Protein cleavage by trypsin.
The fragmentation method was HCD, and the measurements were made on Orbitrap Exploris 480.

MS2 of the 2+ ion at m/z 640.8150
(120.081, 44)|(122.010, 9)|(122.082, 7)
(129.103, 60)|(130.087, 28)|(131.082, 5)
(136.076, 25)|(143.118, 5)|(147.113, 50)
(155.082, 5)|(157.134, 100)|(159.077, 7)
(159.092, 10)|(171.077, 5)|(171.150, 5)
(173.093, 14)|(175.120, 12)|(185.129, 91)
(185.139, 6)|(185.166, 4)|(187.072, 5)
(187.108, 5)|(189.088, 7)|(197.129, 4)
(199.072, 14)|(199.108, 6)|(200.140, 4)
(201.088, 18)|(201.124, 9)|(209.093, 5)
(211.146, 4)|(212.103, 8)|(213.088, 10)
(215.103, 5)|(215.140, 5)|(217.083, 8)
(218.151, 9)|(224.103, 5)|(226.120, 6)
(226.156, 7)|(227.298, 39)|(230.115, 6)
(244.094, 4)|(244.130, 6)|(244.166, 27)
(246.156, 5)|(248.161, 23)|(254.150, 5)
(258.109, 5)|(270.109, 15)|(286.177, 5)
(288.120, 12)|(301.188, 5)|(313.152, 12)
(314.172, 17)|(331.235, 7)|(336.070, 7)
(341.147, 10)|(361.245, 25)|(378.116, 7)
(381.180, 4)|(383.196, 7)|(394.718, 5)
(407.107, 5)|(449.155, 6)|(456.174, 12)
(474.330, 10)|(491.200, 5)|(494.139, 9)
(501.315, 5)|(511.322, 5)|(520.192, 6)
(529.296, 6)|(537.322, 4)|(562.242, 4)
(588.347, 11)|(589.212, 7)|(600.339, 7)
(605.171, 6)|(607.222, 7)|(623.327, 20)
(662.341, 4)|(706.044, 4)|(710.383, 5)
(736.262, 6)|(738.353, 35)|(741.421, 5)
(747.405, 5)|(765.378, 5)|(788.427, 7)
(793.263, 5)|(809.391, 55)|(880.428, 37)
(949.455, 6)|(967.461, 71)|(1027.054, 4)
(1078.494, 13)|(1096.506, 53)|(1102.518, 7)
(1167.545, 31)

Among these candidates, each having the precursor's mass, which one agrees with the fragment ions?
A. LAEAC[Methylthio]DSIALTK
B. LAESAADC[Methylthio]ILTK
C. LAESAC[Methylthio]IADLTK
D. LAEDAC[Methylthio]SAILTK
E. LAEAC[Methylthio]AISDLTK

Option B: LAESAADC[Methylthio]ILTK. Matched b and y ions stand at 9 for A, 13 for B, 10 for C, 10 for D and 8 for E.

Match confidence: 99%
Annotation: y(1)-18 = 129.103; y(1)-17 = 130.087; int. SA-28 = 131.082; y(1) = 147.113; a(2) = 157.134; int. SA = 159.077; int. AE-28 = 173.093; b(2) = 185.129; int. AD = 187.072; int. ES-28 = 189.088; int. LT-18 = 197.129; int. ES-18 = 199.072; int. AE = 201.088; int. SAA-18 = 212.103; int. LT = 215.140; int. ES = 217.083; int. SAA = 230.115; y(2) = 248.161; int. AAD = 258.109; int. AES-18 = 270.109; a(3) = 286.177; int. AES = 288.120; b(3) = 314.172; int. ADC[Methylthio] = 336.070; y(3) = 361.245; int. DC[Methylthio]I = 378.116; b(4)-18 = 383.196; int. AADC[Methylthio] = 407.107; int. ADC[Methylthio]I = 449.155; y(4) = 474.330; int. DC[Methylthio]IL = 491.200; y(5) = 623.327; y(6) = 738.353; y(7) = 809.391; y(8) = 880.428; y(9)-18 = 949.455; y(9) = 967.461; y(10)-18 = 1078.494; y(10) = 1096.506; y(11) = 1167.545